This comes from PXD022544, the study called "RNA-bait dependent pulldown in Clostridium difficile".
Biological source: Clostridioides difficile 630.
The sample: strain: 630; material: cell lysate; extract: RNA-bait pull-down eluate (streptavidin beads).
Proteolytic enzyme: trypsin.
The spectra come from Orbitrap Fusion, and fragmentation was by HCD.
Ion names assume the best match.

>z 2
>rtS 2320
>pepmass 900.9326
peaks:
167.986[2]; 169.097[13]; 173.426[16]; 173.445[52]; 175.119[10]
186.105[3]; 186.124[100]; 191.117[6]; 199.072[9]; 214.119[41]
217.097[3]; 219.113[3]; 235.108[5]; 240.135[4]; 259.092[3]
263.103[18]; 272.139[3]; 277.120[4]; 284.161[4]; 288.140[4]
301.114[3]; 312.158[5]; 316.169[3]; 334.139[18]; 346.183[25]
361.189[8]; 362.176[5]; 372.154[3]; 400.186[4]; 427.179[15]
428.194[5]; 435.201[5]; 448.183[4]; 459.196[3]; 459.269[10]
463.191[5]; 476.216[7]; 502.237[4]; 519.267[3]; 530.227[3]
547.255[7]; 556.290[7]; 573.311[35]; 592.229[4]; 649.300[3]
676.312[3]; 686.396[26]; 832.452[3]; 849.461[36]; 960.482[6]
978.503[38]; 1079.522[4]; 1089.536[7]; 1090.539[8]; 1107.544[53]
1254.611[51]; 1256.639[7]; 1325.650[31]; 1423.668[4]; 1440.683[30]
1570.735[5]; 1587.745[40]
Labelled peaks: 175.119 y1 +R | 346.183 y3 +GN | 459.269 y4 +I | 573.311 y5 +N | 686.396 y6 +I | 849.461 y7 +Y | 978.503 y8 +E | 1107.544 y9 +E | 1254.611 y10 +F | 1325.650 y11 +A | 1440.683 y12 +D | 1587.745 y13 +F | 214.119 b2 +NV | 361.189 b3 +F | 476.216 b4 +D | 547.255 b5 +A | 272.139 y2-NH3 | 556.290 y5-NH3 | 960.482 y8-H2O | 1089.536 y9-H2O | 1423.668 y12-NH3 | 1570.735 y13-NH3 | 459.196 b4-NH3 | 530.227 b5-NH3 | 676.312 b6-H2O | 186.124 a2 | 191.117 int(AF-CO) | 219.113 int(AF) | 235.108 int(FD-CO) | 259.092 int(EE) | 263.103 int(FD) | 277.120 int(FE) | 334.139 int(FDA) | 1090.539 y9-H2O 13C
Best hit: NVFDAFEEYINIGNR [99%]
Formula: C81H117N21O26
Calculated mass: 1799.8479 Da
Matched intensity: 77%
Bond coverage: 12 of 14
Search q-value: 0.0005
Protein: Lon protease (lon, Q180E4)
Protein's organism: Clostridioides difficile
Order not shown by the fragments: N1-V2, G13-N14